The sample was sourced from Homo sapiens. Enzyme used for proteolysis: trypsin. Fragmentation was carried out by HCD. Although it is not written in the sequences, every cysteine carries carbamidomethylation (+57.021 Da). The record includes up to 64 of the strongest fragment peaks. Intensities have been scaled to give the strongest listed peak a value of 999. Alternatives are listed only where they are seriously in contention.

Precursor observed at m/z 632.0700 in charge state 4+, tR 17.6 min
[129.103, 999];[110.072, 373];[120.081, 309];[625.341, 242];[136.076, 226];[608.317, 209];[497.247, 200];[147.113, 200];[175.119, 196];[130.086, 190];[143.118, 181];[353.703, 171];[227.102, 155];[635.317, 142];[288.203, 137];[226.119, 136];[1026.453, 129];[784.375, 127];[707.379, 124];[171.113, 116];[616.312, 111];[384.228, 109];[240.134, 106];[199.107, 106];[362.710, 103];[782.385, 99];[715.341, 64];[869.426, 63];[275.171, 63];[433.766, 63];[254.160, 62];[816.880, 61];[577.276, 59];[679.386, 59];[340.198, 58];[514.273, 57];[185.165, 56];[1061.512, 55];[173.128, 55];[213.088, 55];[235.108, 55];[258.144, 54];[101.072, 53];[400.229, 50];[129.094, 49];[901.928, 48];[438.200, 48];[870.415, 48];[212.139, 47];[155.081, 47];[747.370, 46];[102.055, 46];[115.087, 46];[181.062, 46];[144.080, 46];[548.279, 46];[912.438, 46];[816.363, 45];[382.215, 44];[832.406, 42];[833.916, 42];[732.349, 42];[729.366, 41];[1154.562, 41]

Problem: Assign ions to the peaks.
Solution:
147.113 y1 +K
275.171 y3 +GA
548.279 y5 +CL
635.317 y6 +S
1026.453 y9 +DFE
1154.562 y10 +K
715.341 y12 2+ +M[Oxidation]K
816.363 y14 2+ +SD
254.160 b2 +RP
382.215 b3 +Q
497.247 b4 +D
625.341 b5 +K
362.710 b6 2+ +V
129.103 y1-H2O
130.086 y1-NH3
258.144 y3-NH3
784.375 y14-CH4SO 2+
608.317 b5-NH3
707.379 b6-NH3
353.703 b6-H2O 2+
101.072 Q immonium
102.055 E immonium
120.081 F immonium

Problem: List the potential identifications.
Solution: RPQDKVAVSDM[Oxidation]KKDFESCLGAK [0.99]

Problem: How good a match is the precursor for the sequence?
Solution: The deviation from the calculated m/z of 632.0676 is +3.8 ppm.

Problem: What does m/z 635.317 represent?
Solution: The m/z 635.317 peak is y6, meaning the last 6 residues (SCLGAK), charge 1+.